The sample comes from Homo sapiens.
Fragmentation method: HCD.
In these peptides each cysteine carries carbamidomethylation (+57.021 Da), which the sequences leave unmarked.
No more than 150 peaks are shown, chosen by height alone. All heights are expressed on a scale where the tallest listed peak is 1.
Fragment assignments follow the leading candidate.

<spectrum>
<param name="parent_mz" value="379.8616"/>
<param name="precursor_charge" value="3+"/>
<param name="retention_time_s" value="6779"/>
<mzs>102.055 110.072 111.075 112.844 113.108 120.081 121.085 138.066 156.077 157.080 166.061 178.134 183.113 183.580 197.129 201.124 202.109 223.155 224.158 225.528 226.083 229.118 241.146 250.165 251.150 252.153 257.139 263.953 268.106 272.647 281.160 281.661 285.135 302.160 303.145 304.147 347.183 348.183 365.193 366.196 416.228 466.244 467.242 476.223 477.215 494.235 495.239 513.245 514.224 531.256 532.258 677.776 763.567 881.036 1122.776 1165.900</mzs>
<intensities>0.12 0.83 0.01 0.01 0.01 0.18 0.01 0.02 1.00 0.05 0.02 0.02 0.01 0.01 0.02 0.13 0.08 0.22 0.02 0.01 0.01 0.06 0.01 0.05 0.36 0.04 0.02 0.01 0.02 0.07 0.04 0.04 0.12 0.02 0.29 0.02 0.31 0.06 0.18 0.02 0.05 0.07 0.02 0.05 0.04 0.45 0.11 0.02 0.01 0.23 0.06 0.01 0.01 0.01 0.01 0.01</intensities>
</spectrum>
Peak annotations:
- 156.077: y1 +H
- 303.145: y2 +F
- 416.228: y3 +L
- 531.256: y4 +D
- 251.150: b2 +HL
- 365.193: b3 +N
- 494.235: b4 +E
- 138.066: y1-18
- 285.135: y2-18
- 513.245: y4-18
- 347.183: b3-18
- 476.223: b4-18
- 223.155: a2
- 466.244: a4
- 201.124: int. ID-28
- 229.118: int. ID
- 102.055: Imm-E
- 110.072: Imm-H
- 120.081: Imm-F
- 111.075: Imm-H isotope
- 121.085: Imm-F isotope
- 157.080: y1 isotope
- 224.158: a2 isotope
- 252.153: b2 isotope
- 304.147: y2 isotope
- 348.183: b3-18 isotope
- 366.196: b3 isotope
- 495.239: b4 isotope
- 532.258: y4 isotope
First choice: HLNEIDLFH
Confidence: 0.99
Mods: none; Theoretical neutral mass: 1136.5615 Da; Error: +1.3 ppm; Share of listed intensity explained: 89%; Bonds covered: 7 of 8; From protein: Prostaglandin E synthase 3 (PTGES3, Q15185); Observed mass: 1136.563 Da